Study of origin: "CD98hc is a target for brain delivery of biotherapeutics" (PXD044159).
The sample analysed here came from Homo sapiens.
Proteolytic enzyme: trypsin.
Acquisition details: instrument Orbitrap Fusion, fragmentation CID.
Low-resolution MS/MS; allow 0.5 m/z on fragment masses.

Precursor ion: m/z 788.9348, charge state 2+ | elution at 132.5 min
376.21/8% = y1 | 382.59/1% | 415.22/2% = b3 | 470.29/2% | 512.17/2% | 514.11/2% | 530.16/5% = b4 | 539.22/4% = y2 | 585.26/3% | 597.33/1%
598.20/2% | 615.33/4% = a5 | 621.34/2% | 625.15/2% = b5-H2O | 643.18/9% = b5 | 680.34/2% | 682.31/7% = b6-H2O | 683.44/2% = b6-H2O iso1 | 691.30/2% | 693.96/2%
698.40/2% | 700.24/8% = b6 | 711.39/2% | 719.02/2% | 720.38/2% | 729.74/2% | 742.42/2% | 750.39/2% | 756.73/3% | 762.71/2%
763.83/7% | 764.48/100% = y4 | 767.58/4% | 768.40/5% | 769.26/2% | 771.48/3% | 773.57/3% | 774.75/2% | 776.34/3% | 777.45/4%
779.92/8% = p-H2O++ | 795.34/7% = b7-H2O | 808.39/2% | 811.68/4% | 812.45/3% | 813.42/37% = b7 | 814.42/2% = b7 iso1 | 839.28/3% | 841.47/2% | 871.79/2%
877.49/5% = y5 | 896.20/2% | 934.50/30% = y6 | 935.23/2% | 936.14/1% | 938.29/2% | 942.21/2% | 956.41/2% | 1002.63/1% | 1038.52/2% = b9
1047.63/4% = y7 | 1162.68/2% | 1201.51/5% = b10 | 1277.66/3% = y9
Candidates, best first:
#1 WLDDIGLPQYK[+229.1629] | very strong
Molecular formula: C72[13C]4H114N15[15N]O20
Theoretical neutral mass: 1575.8500 Da
Precursor error: +3.2 ppm
Bond coverage: 8 of 10
Measured neutral mass: 1575.855 Da